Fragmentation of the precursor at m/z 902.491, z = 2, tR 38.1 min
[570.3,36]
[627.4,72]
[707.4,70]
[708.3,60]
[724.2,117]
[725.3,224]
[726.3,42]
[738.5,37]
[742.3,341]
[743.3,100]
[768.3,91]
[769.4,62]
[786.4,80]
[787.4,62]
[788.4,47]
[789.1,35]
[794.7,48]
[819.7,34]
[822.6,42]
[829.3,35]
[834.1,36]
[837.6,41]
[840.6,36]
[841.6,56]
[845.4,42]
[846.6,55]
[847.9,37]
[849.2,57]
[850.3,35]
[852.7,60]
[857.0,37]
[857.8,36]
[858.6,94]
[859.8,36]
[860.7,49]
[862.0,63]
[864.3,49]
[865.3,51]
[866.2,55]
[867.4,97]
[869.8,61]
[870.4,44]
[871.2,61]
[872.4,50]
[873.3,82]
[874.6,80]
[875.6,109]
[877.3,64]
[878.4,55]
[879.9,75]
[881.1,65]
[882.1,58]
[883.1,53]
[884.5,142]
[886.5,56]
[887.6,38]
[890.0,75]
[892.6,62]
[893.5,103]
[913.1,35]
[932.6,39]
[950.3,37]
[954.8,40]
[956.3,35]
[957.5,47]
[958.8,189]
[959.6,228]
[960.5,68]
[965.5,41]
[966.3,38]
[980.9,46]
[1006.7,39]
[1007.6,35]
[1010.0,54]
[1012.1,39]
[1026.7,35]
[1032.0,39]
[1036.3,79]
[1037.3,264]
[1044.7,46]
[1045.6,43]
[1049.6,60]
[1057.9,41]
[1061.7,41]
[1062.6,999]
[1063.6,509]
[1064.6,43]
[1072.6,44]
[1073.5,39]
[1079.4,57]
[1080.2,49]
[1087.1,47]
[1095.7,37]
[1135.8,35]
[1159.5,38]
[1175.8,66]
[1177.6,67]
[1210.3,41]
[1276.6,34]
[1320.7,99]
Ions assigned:
570.3 y5
627.4 y6
965.5 y9
1062.6 y10
1175.8 y11
1276.6 y12
742.3 b7
1049.6 b10
1177.6 b11
724.2 b7-H2O
725.3 b7-NH3
893.5 precursor-H2O++
726.3 b7-NH3 isotope
743.3 b7 isotope
1063.6 y10 isotope
Proposed peptide: GNQLDTLPPLQGPGQLR - 90%
Modifications: none
Formula: C78H130N24O25
Matched intensity: 36%
Backbone bonds with an ion: 7 of 16
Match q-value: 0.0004
Source protein: Chondroadherin-like protein (CHADL, Q6NUI6)
Position in protein: 287-303
Species: Homo sapiens
Order taken from the database: G1-D5, P9-L10, P13-R17

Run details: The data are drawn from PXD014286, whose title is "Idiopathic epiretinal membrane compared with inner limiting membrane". Species: Homo sapiens. Sample conditions: material: epiretinal membrane; clinical group: idiopathic epiretinal membrane. Proteolytic enzyme: trypsin. Recorded with CID fragmentation (instrument: Orbitrap Fusion). Expect fragment mass errors of up to 0.5 m/z.